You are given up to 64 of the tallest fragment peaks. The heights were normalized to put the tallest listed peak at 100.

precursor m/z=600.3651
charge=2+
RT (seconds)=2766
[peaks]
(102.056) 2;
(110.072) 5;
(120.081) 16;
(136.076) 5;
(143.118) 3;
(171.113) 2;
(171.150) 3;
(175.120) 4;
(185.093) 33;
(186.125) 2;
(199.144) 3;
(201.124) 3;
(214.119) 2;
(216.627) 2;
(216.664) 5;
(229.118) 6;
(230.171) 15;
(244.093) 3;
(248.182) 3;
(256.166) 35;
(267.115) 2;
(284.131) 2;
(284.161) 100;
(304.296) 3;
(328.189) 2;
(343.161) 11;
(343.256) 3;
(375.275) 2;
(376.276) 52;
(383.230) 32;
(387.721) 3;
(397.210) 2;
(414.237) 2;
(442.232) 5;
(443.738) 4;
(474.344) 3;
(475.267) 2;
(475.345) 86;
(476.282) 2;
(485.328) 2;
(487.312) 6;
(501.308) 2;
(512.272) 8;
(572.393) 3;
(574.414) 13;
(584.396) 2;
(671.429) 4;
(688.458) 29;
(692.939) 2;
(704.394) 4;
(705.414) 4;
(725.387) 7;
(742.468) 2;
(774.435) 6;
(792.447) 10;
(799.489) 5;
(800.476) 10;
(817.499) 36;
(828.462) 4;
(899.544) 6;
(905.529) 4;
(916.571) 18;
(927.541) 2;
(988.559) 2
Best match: (+42.01)-AAVVENVVK(+229.16)
ID confidence: 99%
Next best: -
Modifications: acetylation on the N-terminus and a TMT 6/10/11-plex tag on K9 | Formula: C51[13C]4H95N12[15N]O16 | Error: +2.7 ppm | Intensity explained: 81% | Bond coverage: 7 of 8 | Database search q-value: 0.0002 | Organism: Rattus norvegicus | Stretches of unproven order: A1-A2
Peak identities:
102.06 E immonium
143.12 AV-CO internal
171.11 AV internal
171.15 VV-CO internal
185.09 b2
186.13 NV-CO internal
199.14 VV internal
201.12 VE-CO internal
214.12 NV internal
229.12 VE internal
230.17 intact tag
244.09 EN internal
256.17 a3
284.16 b3
328.19 VVE internal
343.16 VEN internal
376.28 y1
383.23 b4
442.23 VVEN internal
475.35 y2
512.27 b5
574.41 y3
671.43 y4-NH3
688.46 y4
725.39 b7
799.49 y5-H2O
800.48 y5-NH3
817.50 y5
899.54 y6-NH3
916.57 y6

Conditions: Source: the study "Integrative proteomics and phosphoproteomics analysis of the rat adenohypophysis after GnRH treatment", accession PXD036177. The biological material was derived from Rattus norvegicus. Sample details: material: adenohypophysis; multiplexed conditions: negative control and GnRH (gonadorelin) treated. Protease: trypsin. For these measurements the instrument was Q Exactive HF and fragmentation was done by HCD.